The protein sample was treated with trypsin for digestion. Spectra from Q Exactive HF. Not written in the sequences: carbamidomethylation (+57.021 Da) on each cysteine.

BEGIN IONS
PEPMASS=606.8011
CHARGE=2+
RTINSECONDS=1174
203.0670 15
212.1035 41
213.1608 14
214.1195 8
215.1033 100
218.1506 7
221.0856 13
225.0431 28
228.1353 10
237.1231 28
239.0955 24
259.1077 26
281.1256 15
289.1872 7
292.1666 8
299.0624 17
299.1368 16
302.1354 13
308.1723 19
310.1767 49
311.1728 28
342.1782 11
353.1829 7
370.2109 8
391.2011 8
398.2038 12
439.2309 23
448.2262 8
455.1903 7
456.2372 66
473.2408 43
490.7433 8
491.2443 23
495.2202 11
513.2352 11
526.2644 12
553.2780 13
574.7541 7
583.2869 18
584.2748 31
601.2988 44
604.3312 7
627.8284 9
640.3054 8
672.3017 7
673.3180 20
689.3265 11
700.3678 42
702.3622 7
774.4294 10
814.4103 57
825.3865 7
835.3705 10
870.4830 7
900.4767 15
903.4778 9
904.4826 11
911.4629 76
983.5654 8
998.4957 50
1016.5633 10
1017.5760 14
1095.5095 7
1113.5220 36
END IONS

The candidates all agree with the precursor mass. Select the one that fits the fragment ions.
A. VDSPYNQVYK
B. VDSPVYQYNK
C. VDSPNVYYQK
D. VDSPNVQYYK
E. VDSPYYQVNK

VDSPNVQYYK (D). Matched b and y ions stand at 8 for A, 7 for B, 10 for C, 12 for D and 7 for E.

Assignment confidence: confident
Peak annotations: 203.0670 (internal DS); 212.1035 (internal PN); 214.1195 (internal NV); 215.1033 (b2+); 228.1353 (internal VQ); 281.1256 (internal SPN-H2O); 292.1666 (y2-H2O+); 299.1368 (internal SPN); 302.1354 (b3+); 310.1767 (y2+); 311.1728 (internal PNV); 342.1782 (y5-NH3++); 391.2011 (internal VQY); 398.2038 (internal SPNV); 439.2309 (internal PNVQ); 455.1903 (internal QYY); 456.2372 (y7++); 473.2408 (y3+); 490.7433 (y8-H2O++); 495.2202 (b5-H2O+); 513.2352 (b5+); 583.2869 (y4-H2O+); 584.2748 (y4-NH3+); 601.2988 (y4+); 700.3678 (y5+); 814.4103 (y6+); 911.4629 (y7+); 998.4957 (y8+); 1095.5095 (y9-H2O+); 1113.5220 (y9+)